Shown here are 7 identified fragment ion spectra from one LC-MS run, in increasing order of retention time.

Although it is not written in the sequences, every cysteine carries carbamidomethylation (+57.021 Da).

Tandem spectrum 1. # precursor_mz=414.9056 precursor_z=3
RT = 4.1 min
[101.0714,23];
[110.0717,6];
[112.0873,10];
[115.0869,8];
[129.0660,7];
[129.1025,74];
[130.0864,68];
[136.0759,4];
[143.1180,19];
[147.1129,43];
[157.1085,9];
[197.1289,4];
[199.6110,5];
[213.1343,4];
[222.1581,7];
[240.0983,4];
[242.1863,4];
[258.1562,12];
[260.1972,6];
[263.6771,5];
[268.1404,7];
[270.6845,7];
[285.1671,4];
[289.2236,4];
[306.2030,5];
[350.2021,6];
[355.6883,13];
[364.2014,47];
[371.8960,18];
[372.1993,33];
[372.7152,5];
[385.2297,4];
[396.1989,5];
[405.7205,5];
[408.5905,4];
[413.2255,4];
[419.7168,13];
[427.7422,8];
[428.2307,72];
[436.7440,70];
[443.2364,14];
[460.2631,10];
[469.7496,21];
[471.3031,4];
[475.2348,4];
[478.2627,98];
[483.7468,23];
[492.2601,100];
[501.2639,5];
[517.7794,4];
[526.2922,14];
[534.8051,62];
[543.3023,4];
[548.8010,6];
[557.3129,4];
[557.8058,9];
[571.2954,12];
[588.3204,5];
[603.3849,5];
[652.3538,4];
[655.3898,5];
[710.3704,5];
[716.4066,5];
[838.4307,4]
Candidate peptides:
* RTNAQRQQIK: 99%
Precursor mass error: -0.2 ppm | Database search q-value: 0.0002 | Taxon: Mus musculus | Neutral mass: 1241.695 Da
Fragment matches:
y1 +K	147.1129
y2 +I	260.1972
b2 +RT	258.1562
b3 +N	372.1993
b4 +A	443.2364
b5 +Q	571.2954
b6++ +R	364.2014
b7++ +Q	428.2307
b8++ +Q	492.2601
b9++ +I	548.8010
y1-H2O	129.1025
y1-NH3	130.0864
y2-H2O	242.1863
y5-NH3	655.3898
y7-NH3++	427.7422
b6-NH3	710.3704
b6-NH3++	355.6883
b7-NH3	838.4307
b7-NH3++	419.7168
b8-NH3++	483.7468
a5	543.3023
int(QR)	285.1671
int(QRQ)	413.2255
imm Q	101.0714
imm R-NH3	112.0873

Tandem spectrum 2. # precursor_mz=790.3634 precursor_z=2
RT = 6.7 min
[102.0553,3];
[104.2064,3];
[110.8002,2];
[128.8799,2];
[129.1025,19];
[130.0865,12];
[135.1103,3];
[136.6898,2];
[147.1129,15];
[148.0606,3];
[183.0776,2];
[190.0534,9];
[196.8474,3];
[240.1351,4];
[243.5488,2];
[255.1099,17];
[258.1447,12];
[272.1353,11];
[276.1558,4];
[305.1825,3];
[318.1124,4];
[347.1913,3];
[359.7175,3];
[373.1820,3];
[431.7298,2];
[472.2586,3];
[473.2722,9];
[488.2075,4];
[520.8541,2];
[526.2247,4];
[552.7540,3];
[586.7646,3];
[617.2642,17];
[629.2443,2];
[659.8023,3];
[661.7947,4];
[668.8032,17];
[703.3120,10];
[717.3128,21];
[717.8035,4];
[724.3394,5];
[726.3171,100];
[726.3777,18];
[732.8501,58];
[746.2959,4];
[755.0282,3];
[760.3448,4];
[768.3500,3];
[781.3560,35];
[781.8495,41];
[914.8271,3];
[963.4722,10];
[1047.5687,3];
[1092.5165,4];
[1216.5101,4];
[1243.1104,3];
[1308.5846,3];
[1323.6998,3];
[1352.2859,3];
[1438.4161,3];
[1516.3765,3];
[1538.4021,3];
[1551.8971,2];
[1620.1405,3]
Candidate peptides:
* DRSEEERTTEAEK: 99%
Precursor mass error: +0.1 ppm | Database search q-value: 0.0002 | Taxon: Mus musculus | Neutral mass: 1578.712 Da
Fragment matches:
y1 +K	147.1129
y2 +E	276.1558
y3 +A	347.1913
y8	963.4722
y9 +E	1092.5165
y11 +SE	1308.5846
y12++ +R	732.8501
b2 +DR	272.1353
b4 +SE	488.2075
b6 +EE	746.2959
b9++ +RTT	552.7540
b12++ +EAE	717.3128
y1-H2O	129.1025
y1-NH3	130.0865
y2-H2O	258.1447
y12-NH3++	724.3394
b2-NH3	255.1099
b10-NH3	1216.5101
precursor-H2O++	781.3560
precursor-NH3++	781.8495
int(RSE)	373.1820
imm E	102.0553

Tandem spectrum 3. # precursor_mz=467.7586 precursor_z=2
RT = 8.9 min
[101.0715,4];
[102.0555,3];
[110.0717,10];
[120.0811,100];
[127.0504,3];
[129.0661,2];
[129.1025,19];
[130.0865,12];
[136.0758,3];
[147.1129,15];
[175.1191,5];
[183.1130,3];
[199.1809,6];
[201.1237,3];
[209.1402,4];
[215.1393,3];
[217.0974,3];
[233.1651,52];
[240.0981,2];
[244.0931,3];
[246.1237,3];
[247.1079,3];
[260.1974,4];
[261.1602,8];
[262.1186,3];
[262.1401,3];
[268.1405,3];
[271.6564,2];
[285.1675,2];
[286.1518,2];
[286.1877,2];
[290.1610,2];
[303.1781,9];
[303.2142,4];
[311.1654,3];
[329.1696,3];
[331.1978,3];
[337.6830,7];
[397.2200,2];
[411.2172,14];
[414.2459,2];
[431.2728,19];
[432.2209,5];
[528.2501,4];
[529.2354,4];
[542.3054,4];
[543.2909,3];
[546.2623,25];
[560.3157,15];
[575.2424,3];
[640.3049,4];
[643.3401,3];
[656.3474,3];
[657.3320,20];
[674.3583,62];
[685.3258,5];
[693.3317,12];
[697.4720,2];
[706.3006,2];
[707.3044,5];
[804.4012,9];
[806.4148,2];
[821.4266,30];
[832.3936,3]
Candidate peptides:
* LFNEQRK: 99%
Precursor mass error: -0.6 ppm | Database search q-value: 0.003 | Taxon: Mus musculus | Neutral mass: 933.503 Da
Fragment matches:
y1 +K	147.1129
y2 +R	303.2142
y3 +Q	431.2728
y4 +E	560.3157
y5 +N	674.3583
y5++	337.6830
y6 +F	821.4266
y6++	411.2172
b2 +LF	261.1602
y1-H2O	129.1025
y1-NH3	130.0865
y2-NH3	286.1877
y3-NH3	414.2459
y4-H2O	542.3054
y4-NH3	543.2909
y4-H2O++	271.6564
y5-H2O	656.3474
y5-NH3	657.3320
y5-NH3++	329.1696
y6-NH3	804.4012
a2	233.1651
int(NE)	244.0931
int(FN)	262.1186
int(QR)	285.1675
int(NEQR)	528.2501
imm Q	101.0715
imm E	102.0555
imm F	120.0811

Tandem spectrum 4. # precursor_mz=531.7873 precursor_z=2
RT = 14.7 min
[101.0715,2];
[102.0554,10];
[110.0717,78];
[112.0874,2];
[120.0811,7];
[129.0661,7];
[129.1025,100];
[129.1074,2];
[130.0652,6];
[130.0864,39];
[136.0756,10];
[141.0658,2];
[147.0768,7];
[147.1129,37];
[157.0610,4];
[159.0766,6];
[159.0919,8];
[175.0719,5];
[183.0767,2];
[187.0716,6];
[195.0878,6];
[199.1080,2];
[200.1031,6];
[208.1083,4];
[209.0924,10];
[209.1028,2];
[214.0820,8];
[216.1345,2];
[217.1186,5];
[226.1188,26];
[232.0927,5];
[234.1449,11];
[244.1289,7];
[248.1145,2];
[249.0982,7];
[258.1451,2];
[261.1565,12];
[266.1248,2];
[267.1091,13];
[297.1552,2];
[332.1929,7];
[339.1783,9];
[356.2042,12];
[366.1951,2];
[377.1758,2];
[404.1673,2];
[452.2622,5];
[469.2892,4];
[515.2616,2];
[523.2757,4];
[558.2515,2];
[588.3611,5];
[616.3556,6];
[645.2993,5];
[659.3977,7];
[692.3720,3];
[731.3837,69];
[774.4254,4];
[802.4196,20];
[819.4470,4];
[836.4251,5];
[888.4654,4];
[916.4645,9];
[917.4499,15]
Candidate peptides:
* AQRLFDANK: 99%
Precursor mass error: -1.6 ppm | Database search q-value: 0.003 | Taxon: Mus musculus | Neutral mass: 1061.560 Da
Fragment matches:
y1 +K	147.1129
y2 +N	261.1565
y3 +A	332.1929
b2 +AQ	200.1031
b3 +R	356.2042
b4 +L	469.2892
b5 +F	616.3556
b6 +D	731.3837
b6++	366.1951
b7 +A	802.4196
b8 +N	916.4645
y1-H2O	129.1025
y1-NH3	130.0864
y2-NH3	244.1289
b2-NH3	183.0767
b3-NH3	339.1783
b4-NH3	452.2622
a5	588.3611
a7	774.4254
a8	888.4654
precursor-NH3++	523.2757
imm Q	101.0715
imm R-NH3	112.0874
imm F	120.0811

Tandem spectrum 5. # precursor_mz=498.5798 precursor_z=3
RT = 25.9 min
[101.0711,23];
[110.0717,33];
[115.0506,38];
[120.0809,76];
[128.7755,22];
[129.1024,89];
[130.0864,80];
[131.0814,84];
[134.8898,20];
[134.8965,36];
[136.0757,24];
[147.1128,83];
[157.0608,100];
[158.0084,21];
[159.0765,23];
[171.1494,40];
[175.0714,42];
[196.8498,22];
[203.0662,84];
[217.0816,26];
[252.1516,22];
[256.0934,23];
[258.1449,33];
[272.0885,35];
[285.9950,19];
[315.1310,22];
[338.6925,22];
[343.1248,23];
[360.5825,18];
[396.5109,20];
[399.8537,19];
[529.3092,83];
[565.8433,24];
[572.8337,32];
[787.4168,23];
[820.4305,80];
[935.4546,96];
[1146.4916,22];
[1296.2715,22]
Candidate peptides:
* SDSAVVDGSFPREK: 90%
Precursor mass error: +1.2 ppm | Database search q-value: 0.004 | Taxon: Mus musculus | Neutral mass: 1492.718 Da
Fragment matches:
y1 +K	147.1128
y4 +PRE	529.3092
y5++ +F	338.6925
y7 +GS	820.4305
y8 +D	935.4546
b2 +SD	203.0662
y1-H2O	129.1024
y1-NH3	130.0864
y2-H2O	258.1449
b3-H2O	272.0885
b4-H2O	343.1248
a2	175.0714
int(SA-CO)	131.0814
int(SA)	159.0765
imm F	120.0809

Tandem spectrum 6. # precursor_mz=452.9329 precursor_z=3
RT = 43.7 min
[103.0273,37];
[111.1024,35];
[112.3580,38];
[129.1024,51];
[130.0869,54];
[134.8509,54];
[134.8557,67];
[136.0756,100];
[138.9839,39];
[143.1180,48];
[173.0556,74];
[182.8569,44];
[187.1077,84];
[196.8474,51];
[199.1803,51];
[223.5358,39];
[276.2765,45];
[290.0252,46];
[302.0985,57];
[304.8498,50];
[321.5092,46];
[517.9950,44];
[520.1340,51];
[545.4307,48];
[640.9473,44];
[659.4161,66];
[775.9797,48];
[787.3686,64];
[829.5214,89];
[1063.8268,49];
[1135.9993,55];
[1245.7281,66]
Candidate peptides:
* DGEIIGLSGRVLK: 90%
Precursor mass error: -0.3 ppm | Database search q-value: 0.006 | Neutral mass: 1355.777 Da
Fragment matches:
y6	659.4161
y8 +GL	829.5214
b2 +DG	173.0556
b3 +E	302.0985
y1-H2O	129.1024
y1-NH3	130.0869

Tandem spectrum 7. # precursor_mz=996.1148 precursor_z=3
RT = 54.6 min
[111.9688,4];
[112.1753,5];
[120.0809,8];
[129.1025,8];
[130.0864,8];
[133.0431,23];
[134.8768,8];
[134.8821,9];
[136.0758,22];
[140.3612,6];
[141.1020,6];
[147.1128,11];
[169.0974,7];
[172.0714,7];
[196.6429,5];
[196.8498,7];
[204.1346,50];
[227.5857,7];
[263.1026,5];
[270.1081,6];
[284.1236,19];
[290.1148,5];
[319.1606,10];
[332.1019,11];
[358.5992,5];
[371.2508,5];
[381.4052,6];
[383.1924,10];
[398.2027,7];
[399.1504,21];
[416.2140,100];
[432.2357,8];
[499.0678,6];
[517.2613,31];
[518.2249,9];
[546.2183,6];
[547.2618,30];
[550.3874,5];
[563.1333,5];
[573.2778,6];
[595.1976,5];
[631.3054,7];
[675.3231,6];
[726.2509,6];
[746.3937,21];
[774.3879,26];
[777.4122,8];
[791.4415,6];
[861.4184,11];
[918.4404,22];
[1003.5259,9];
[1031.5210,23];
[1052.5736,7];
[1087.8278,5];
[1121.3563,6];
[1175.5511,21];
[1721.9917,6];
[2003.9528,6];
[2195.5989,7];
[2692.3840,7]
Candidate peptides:
* RFQDQVSGLCGNYNGDPADDFLTPDGK: 99%
Precursor mass error: +0.9 ppm | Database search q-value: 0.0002 | Taxon: Mus musculus | Neutral mass: 2985.323 Da
Fragment matches:
y1 +K	147.1128
y2 +G	204.1346
y3 +D	319.1606
y4 +P	416.2140
y5 +T	517.2613
y7 +FL	777.4122
y11	1175.5511
b3 +RFQ	432.2357
b4 +D	547.2618
b5 +Q	675.3231
b6 +V	774.3879
b7 +S	861.4184
b8 +G	918.4404
b9 +L	1031.5210
y1-H2O	129.1025
y1-NH3	130.0864
y4-H2O	398.2027
a6	746.3937
a9	1003.5259
int(PA-CO)	141.1020
int(PA)	169.0974
int(GN)	172.0714
int(DF)	263.1026
int(GDP)	270.1081
int(DPA)	284.1236
int(CGN)	332.1019
int(DPAD)	399.1504
int(PADDF)	546.2183
imm F	120.0809
imm C(cam)	133.0431
imm Y	136.0758

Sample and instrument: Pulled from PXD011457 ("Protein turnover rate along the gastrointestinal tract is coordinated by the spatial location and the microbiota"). Species sampled: Mus musculus. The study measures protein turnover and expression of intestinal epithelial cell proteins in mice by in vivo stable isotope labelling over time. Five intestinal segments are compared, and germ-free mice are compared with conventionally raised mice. Sample details: treatment: germ-free. Proteins were subjected to digestion with trypsin. Fragmentation technique: HCD.